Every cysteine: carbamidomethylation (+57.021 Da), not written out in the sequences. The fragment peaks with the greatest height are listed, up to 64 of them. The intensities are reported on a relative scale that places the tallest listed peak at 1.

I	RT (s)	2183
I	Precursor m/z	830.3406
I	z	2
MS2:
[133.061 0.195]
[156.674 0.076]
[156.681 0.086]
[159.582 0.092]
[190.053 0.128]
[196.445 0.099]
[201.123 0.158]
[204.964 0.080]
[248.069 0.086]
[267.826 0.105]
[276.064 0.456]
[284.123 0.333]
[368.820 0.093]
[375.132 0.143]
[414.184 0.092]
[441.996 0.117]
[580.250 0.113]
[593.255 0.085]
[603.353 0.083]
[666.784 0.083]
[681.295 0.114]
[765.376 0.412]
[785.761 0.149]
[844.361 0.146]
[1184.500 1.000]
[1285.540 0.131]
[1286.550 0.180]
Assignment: DCVTPNEYTASCSR [90%]
Mass error: +0.1 ppm
Matched intensity: 52%
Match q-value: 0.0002
Protein match: Vacuolar protein sorting-associated protein 28 homolog (VPS28, A0A671UEM2)
Residues: 60-73
Protein's organism: Sparus aurata
Neutral mass: 1658.667 Da
Order not shown by the fragments: D1-C2, P5-E7, A10-R14
Fragment matches:
y5 580.250
y6 +T 681.295
y7 +Y 844.361
y10 +PNE 1184.500
y11 +T 1285.540
b2 +DC 276.064
b3 +V 375.132
a2 248.069
VT internal 201.123
y11 isotope 1286.550

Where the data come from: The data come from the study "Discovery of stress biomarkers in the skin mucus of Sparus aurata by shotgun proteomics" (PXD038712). The sample under study is from Sparus aurata. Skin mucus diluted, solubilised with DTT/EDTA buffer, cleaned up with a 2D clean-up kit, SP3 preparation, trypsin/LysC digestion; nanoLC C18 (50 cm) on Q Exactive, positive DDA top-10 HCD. Recorded for this sample: material: skin mucus; treatment: hypoxia. The protease used was trypsin. MS used: Q Exactive.